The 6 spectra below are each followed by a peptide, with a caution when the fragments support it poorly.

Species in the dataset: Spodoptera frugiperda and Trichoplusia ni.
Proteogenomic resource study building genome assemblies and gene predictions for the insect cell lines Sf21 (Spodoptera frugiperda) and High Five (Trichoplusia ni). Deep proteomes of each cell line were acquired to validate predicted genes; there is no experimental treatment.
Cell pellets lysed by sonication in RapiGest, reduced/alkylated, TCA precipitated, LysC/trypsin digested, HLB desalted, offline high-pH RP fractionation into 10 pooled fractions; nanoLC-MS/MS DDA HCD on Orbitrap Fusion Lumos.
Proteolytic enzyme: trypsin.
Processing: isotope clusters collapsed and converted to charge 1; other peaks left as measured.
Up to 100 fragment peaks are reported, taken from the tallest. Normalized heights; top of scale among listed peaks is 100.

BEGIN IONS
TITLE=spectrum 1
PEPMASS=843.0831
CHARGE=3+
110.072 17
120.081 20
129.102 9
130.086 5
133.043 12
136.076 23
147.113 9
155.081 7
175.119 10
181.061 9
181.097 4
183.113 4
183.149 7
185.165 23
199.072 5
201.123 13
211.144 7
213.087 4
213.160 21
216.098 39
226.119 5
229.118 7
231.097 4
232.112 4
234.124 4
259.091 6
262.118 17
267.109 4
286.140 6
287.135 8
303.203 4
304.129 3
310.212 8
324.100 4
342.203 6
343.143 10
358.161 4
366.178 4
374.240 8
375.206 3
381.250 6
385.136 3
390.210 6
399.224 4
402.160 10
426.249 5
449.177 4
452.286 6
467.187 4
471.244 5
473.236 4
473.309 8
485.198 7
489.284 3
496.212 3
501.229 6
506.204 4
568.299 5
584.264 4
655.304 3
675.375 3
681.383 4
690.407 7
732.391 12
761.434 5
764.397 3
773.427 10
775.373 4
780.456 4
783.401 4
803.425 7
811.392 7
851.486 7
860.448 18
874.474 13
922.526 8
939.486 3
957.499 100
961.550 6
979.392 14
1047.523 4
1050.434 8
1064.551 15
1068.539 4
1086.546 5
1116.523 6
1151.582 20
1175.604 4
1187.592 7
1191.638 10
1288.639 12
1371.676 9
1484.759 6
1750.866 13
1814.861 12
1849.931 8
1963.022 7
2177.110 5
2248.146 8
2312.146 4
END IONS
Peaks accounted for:
| m/z | ion |
|---|---|
| 175.12 | y1 +R |
| 390.21 | y3 +TN |
| 773.43 | y7 |
| 874.47 | y8 +T |
| 1064.55 | y9 +W[Trp->Kynurenin] |
| 1151.58 | y10 +S |
| 1288.64 | y11 +H |
| 1814.86 | y15 |
| 2312.15 | y20 |
| 216.10 | b2 +SQ |
| 287.14 | b3 +A |
| 402.16 | b4 +D |
| 501.23 | b5 +V |
| 1047.52 | y9-NH3 |
| 1371.68 | y12-CH4SO |
| 1484.76 | y13-CH4SO |
| 1750.87 | y15-CH4SO |
| 1849.93 | y16-CH4SO |
| 1963.02 | y17-CH4SO |
| 2177.11 | y19-CH4SO |
| 2248.15 | y20-CH4SO |
| 199.07 | b2-NH3 |
| 385.14 | b4-NH3 |
| 1175.60 | b11-CH4SO |
| 473.24 | a5 |
| 286.14 | int. ADV |
| 366.18 | int. VHE |
| 399.22 | int. ADVI |
| 110.07 | imm. H |
Putative peptide: SQADVIVHEIM[Oxidation]HSW[Trp->Kynurenin]TGNLVTNR [fairly confident]
Calculated mass: 2526.2285 Da

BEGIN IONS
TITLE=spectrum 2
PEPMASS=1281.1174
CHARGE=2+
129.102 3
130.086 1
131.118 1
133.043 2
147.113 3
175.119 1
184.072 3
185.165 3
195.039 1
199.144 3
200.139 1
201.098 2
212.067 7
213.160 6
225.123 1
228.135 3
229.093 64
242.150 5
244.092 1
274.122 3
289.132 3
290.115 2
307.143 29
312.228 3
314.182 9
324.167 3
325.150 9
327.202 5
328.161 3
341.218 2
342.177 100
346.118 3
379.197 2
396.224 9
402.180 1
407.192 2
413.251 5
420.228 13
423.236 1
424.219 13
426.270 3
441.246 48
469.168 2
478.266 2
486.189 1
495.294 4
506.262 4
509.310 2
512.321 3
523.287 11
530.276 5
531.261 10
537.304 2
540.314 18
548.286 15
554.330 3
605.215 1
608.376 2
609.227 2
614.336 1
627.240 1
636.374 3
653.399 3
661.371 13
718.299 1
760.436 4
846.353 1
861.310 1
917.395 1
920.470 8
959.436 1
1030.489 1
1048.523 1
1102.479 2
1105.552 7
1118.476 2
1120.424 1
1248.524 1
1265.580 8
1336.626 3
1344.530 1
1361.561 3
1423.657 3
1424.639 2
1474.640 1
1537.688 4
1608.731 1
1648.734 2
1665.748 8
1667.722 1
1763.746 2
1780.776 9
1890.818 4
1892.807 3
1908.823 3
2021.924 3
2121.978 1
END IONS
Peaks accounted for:
| m/z | ion |
|---|---|
| 147.11 | y1 +K |
| 307.14 | y2 +C[Carbamidomethyl] |
| 420.23 | y3 +I |
| 548.29 | y4 +Q |
| 661.37 | y5 +I |
| 760.44 | y6 +V |
| 920.47 | y7 +C[Carbamidomethyl] |
| 1048.52 | y8 +Q |
| 1105.55 | y9 +G |
| 1265.58 | y10 +C[Carbamidomethyl] |
| 1336.63 | y11 +A |
| 1423.66 | y12 +S |
| 1537.69 | y13 +N |
| 1608.73 | y14 +A |
| 1665.75 | y15 +G |
| 1780.78 | y16 +N[Deamidated] |
| 1908.82 | y17 +Q |
| 2021.92 | y18 +I |
| 229.09 | b2 +NN |
| 342.18 | b3 +L |
| 441.25 | b4 +V |
| 540.31 | b5 +V |
| 653.40 | b6 +I |
| 129.10 | y1-H2O |
| 130.09 | y1-NH3 |
| 289.13 | y2-H2O |
| 290.12 | y2-NH3 |
| 530.28 | y4-H2O |
| 531.26 | y4-NH3 |
| 1648.73 | y15-NH3 |
| 1763.75 | y16-NH3 |
| 1890.82 | y17-H2O |
| 212.07 | b2-NH3 |
| 324.17 | b3-H2O |
| 325.15 | b3-NH3 |
| 423.24 | b4-H2O |
| 424.22 | b4-NH3 |
| 523.29 | b5-NH3 |
| 636.37 | b6-NH3 |
| 201.10 | a2 |
| 314.18 | a3 |
| 413.25 | a4 |
| 512.32 | a5 |
| 185.17 | int. LV-CO |
| 199.14 | int. VV |
| 200.14 | int. NL-CO |
| 213.16 | int. LV |
| 228.14 | int. NL |
| 242.15 | int. IQ |
| 244.09 | int. QN[Deamidated] |
| 274.12 | int. IC[Carbamidomethyl] |
| 312.23 | int. LVV |
| 327.20 | int. NLV |
| 341.22 | int. VIQ |
| 346.12 | int. C[Carbamidomethyl]GQ |
| 402.18 | int. QIC[Carbamidomethyl] |
| 426.27 | int. NLVV |
| 133.04 | imm. C(cam) |
Putative peptide: NNLVVIQN[Deamidated]GANSAC[Carbamidomethyl]GQC[Carbamidomethyl]VIQIC[Carbamidomethyl]K [confident]
Calculated mass: 2560.2196 Da

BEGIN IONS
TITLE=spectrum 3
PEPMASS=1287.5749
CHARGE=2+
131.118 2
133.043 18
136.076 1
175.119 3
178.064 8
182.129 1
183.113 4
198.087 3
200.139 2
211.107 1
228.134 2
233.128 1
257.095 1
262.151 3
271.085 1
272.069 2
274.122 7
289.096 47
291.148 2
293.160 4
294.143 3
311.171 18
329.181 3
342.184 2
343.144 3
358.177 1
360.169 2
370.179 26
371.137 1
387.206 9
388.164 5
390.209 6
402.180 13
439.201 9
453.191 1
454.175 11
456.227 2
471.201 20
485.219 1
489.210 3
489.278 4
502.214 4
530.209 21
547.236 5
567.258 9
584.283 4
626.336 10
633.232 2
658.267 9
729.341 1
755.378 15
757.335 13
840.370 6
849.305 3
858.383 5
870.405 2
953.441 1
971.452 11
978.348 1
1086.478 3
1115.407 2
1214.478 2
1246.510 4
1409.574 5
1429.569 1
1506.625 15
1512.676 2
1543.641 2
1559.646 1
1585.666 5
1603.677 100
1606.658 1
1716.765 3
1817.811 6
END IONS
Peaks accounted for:
| m/z | ion |
|---|---|
| 175.12 | y1 +R |
| 262.15 | y2 +S |
| 390.21 | y3 +Q |
| 489.28 | y4 +V |
| 626.34 | y5 +H |
| 755.38 | y6 +E |
| 870.41 | y7 +D |
| 1086.48 | y9 +DT |
| 1246.51 | y10 +C[Carbamidomethyl] |
| 1409.57 | y11 +Y |
| 1506.63 | y12 +P |
| 1716.77 | y14 +LP |
| 1817.81 | y15 +T |
| 257.10 | b2 +C[Pyro-carbamidomethyl]I |
| 370.18 | b3 +L |
| 530.21 | b4 +C[Carbamidomethyl] |
| 658.27 | b5 +Q |
| 757.34 | b6 +V |
| 858.38 | b7 +T |
| 840.37 | b7-H2O |
| 342.18 | a3 |
| 502.21 | a4 |
| 729.34 | a6 |
| 200.14 | int. QV-CO |
| 228.13 | int. QV |
| 274.12 | int. LC[Carbamidomethyl] |
| 289.10 | int. C[Carbamidomethyl]Q |
| 311.17 | int. QVT-H2O |
| 329.18 | int. QVT |
| 358.18 | int. PPY |
| 387.21 | int. ILC[Carbamidomethyl] |
| 388.16 | int. C[Carbamidomethyl]QV |
| 402.18 | int. LC[Carbamidomethyl]Q |
| 489.21 | int. C[Carbamidomethyl]QVT |
| 633.23 | int. PPYC[Carbamidomethyl]D |
| 133.04 | imm. C(cam) |
| 136.08 | imm. Y |
Putative peptide: C[Pyro-carbamidomethyl]ILC[Carbamidomethyl]QVTLPPYC[Carbamidomethyl]DTDEHVQSR [leaning]

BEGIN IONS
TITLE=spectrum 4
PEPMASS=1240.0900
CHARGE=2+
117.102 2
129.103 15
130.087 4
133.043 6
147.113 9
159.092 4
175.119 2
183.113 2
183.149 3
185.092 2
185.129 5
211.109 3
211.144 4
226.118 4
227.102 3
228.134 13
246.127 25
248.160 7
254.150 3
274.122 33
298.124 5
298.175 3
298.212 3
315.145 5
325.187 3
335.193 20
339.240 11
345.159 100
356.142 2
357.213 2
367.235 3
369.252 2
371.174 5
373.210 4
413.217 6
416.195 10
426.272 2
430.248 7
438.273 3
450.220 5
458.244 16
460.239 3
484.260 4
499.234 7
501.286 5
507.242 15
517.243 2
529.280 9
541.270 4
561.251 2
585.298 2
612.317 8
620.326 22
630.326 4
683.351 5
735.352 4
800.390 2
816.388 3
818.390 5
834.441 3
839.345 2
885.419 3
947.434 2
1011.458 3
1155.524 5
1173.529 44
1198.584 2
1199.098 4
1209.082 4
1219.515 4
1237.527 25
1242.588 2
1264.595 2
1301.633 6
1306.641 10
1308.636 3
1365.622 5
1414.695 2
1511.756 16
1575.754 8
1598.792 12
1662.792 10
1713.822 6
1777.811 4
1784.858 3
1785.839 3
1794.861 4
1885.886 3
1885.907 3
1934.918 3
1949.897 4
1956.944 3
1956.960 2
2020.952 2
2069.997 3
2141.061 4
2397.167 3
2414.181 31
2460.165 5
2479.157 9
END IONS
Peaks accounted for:
| m/z | ion |
|---|---|
| 147.11 | y1 +K |
| 248.16 | y2 +T |
| 335.19 | y3 +S |
| 450.22 | y4 +D |
| 507.24 | y5 +G |
| 620.33 | y6 +L |
| 735.35 | y7 +D |
| 1237.53 | y11 |
| 1365.62 | y12 +K |
| 1575.75 | y14 +PL |
| 1662.79 | y15 +S |
| 1777.81 | y16 +D |
| 1949.90 | y18 +TA |
| 2020.95 | y19 +A |
| 274.12 | b2 +C[Carbamidomethyl]L |
| 345.16 | b3 +A |
| 458.24 | b4 +L |
| 529.28 | b5 +A |
| 630.33 | b6 +T |
| 816.39 | b8 +AD |
| 129.10 | y1-H2O |
| 130.09 | y1-NH3 |
| 818.39 | y8-CH4SO |
| 947.43 | y9-CH4SO |
| 1173.53 | y11-CH4SO |
| 1219.52 | y11-H2O |
| 1511.76 | y14-CH4SO |
| 1598.79 | y15-CH4SO |
| 1713.82 | y16-CH4SO |
| 1784.86 | y17-CH4SO |
| 1885.91 | y18-CH4SO |
| 1956.94 | y19-CH4SO |
| 2141.06 | y21-CH4SO |
| 612.32 | b6-H2O |
| 683.35 | b7-H2O |
| 885.42 | b9-H2O |
| 1794.86 | b17-CH4SO |
| 133.04 | a1 |
| 246.13 | a2 |
| 430.25 | a4 |
| 501.29 | a5 |
| 183.15 | int. PL-CO |
| 185.09 | int. SP |
| 185.13 | int. LA |
| 211.14 | int. PL |
| 227.10 | int. PE |
| 298.18 | int. SPL |
| 298.21 | int. LAL |
| 339.24 | int. PLK |
| 357.21 | int. ALAT |
| 369.25 | int. LALA |
| 426.27 | int. SPLK |
Putative peptide: C[Carbamidomethyl]LALATADSPLKPEEM[Oxidation]DLGDSTK isolated at M+1 [confident]
Calculated mass: 2477.1666 Da

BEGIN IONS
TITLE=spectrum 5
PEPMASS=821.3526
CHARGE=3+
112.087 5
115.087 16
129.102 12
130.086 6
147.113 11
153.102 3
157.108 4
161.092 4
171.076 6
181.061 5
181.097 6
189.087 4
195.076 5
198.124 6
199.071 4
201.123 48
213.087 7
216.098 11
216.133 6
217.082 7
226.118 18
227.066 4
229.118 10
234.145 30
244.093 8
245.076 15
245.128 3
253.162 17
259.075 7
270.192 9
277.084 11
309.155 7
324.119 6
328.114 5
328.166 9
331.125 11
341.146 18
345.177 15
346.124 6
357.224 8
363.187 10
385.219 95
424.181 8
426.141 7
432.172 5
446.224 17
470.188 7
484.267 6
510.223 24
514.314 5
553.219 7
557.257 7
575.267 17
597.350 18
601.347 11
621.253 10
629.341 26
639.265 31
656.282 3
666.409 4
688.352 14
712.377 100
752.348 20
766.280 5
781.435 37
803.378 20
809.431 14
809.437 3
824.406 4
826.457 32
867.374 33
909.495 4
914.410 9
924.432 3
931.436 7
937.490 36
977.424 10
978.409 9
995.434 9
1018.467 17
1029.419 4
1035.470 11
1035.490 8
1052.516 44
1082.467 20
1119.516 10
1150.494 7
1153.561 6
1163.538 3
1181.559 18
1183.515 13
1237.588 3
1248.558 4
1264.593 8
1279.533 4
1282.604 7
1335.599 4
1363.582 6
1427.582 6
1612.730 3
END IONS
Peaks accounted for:
| m/z | ion |
|---|---|
| 147.11 | y1 +K |
| 234.15 | y2 +S |
| 363.19 | y3 +E |
| 510.22 | y4 +M[Oxidation] |
| 639.27 | y5 +E |
| 752.35 | y6 +I |
| 867.37 | y7 +D |
| 995.43 | y8 +Q |
| 1082.47 | y9 +S |
| 1183.52 | y10 +T |
| 1427.58 | y12 +DE |
| 229.12 | b2 +DI |
| 385.22 | b3 +R |
| 629.34 | b5 +PF |
| 1035.47 | b8 +T[Phospho]PQ |
| 1150.49 | b9 +D |
| 1279.53 | b10 +E |
| 129.10 | y1-H2O |
| 130.09 | y1-NH3 |
| 216.13 | y2-H2O |
| 345.18 | y3-H2O |
| 446.22 | y4-CH4SO |
| 575.27 | y5-CH4SO |
| 621.25 | y5-H2O |
| 688.35 | y6-CH4SO |
| 803.38 | y7-CH4SO |
| 931.44 | y8-CH4SO |
| 977.42 | y8-H2O |
| 978.41 | y8-NH3 |
| 1018.47 | y9-CH4SO |
| 1119.52 | y10-CH4SO |
| 1248.56 | y11-CH4SO |
| 1363.58 | y12-CH4SO |
| 712.38 | b6-H3PO4 |
| 809.43 | b7-H3PO4 |
| 937.49 | b8-H3PO4 |
| 1052.52 | b9-H3PO4 |
| 1181.56 | b10-H3PO4 |
| 1282.60 | b11-H3PO4 |
| 1612.73 | b14-H3PO4 |
| 201.12 | a2 |
| 357.22 | a3 |
| 601.35 | a5 |
| 161.09 | int. TS-CO |
| 171.08 | int. TS-H2O |
| 189.09 | int. TS |
| 198.12 | int. PQ-CO |
| 199.07 | int. ES-H2O |
| 216.10 | int. SQ |
| 217.08 | int. ES |
| 226.12 | int. PQ |
| 227.07 | int. DE-H2O |
| 244.09 | int. QD |
| 245.08 | int. DE |
| 245.13 | int. PF |
| 259.08 | int. EM[Oxidation]-H2O |
| 270.19 | int. IR |
| 277.08 | int. EM[Oxidation] |
| 328.11 | int. DET-H2O |
| 331.13 | int. SQD |
| 341.15 | int. PQD |
| 346.12 | int. DET |
| 426.14 | int. PFT[Phospho] |
| 432.17 | int. TSQD |
| 470.19 | int. PQDE |
| 514.31 | int. IRPF |
| 766.28 | int. PFT[Phospho]PQD |
| 112.09 | imm. R-NH3 |
Putative peptide: DIRPFT[Phospho]PQDETSQDIEM[Oxidation]ESK [confident]
Calculated mass: 2461.0356 Da

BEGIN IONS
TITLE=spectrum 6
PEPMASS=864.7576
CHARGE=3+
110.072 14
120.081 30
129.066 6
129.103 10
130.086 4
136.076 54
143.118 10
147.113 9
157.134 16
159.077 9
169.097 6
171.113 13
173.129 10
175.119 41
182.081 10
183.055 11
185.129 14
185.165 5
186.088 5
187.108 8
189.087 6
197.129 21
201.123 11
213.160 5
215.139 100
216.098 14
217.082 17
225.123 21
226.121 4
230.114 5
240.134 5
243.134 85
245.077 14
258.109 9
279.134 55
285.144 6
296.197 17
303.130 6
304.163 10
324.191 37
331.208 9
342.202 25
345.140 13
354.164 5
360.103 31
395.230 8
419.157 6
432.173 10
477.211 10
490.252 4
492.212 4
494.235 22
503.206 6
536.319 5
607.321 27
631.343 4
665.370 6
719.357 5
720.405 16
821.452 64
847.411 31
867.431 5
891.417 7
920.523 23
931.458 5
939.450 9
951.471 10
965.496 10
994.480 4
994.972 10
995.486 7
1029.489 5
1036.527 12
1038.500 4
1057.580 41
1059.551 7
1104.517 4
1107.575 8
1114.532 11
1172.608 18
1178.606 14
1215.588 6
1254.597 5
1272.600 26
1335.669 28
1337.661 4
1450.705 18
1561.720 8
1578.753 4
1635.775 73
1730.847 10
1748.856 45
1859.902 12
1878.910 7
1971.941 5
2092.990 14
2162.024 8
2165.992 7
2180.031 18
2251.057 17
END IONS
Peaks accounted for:
| m/z | ion |
|---|---|
| 175.12 | y1 +R |
| 304.16 | y2 +E |
| 494.24 | y3 +W[Trp->Kynurenin] |
| 607.32 | y4 +L |
| 720.41 | y5 +L |
| 821.45 | y6 +T |
| 920.52 | y7 +V |
| 1057.58 | y8 +H |
| 1172.61 | y9 +D |
| 1335.67 | y10 +Y |
| 1450.71 | y11 +D |
| 1578.75 | y12 +Q |
| 1635.78 | y13 +G |
| 1748.86 | y14 +L |
| 939.45 | y15++ +E |
| 2092.99 | y17 +SQ |
| 2180.03 | y18 +S |
| 2251.06 | y19 +A |
| 243.13 | b2 +EL |
| 342.20 | b3 +V |
| 477.21 | y3-NH3 |
| 1561.72 | y12-NH3 |
| 1730.85 | y14-H2O |
| 1859.90 | y15-H2O |
| 994.48 | y16-H2O++ |
| 994.97 | y16-NH3++ |
| 2162.02 | y18-H2O |
| 225.12 | b2-H2O |
| 324.19 | b3-H2O |
| 395.23 | b4-H2O |
| 215.14 | a2 |
| 143.12 | int. VA-CO |
| 159.08 | int. AS |
| 171.11 | int. VA |
| 173.13 | int. VT-CO |
| 185.17 | int. LV-CO |
| 186.09 | int. GQ |
| 201.12 | int. VT |
| 213.16 | int. LV |
| 216.10 | int. SQ |
| 230.11 | int. QE-CO |
| 258.11 | int. QE |
| 303.13 | int. SSQ |
| 345.14 | int. SQE |
| 432.17 | int. SSQE |
| 110.07 | imm. H |
| 136.08 | imm. Y |
Putative peptide: ELVASSQELGQDYDHVTLLW[Trp->Kynurenin]ER [fairly confident]
Calculated mass: 2591.2504 Da